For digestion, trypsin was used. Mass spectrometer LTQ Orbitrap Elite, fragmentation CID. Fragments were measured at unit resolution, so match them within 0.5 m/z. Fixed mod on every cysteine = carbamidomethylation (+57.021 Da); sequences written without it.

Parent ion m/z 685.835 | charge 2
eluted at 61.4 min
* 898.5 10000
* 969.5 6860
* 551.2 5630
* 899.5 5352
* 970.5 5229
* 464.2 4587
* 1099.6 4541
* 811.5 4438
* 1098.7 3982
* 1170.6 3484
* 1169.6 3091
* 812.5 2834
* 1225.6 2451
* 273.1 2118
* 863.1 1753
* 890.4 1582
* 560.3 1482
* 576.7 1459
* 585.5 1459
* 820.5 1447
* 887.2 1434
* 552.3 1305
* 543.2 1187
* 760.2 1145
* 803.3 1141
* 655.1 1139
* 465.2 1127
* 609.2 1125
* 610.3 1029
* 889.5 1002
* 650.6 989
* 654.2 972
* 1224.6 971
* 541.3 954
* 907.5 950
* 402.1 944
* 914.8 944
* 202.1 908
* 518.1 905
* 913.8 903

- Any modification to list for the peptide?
  The answer is no.

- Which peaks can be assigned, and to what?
  464.2	y4
551.2	y5 +S
811.5	y7 +FL
898.5	y8 +S
969.5	y9 +A
1098.7	y10 +E
1169.6	y11 +A
585.5	y11++
202.1	b2 +NS
273.1	b3 +A
402.1	b4 +E
560.3	b6 +AS
820.5	b8 +FL
907.5	b9 +S
1224.6	b12 +SMV
543.2	b6-NH3
803.3	b8-NH3
889.5	b9-H2O
890.4	b9-NH3
465.2	y4 iso1
552.3	y5 iso1
812.5	y7 iso1
899.5	y8 iso1
970.5	y9 iso1

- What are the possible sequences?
  NSAEASFLSSMVK (confident, 99%)

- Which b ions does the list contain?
  b2, b3, b4, b6, b8, b9 and b12.

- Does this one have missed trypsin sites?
  No, none.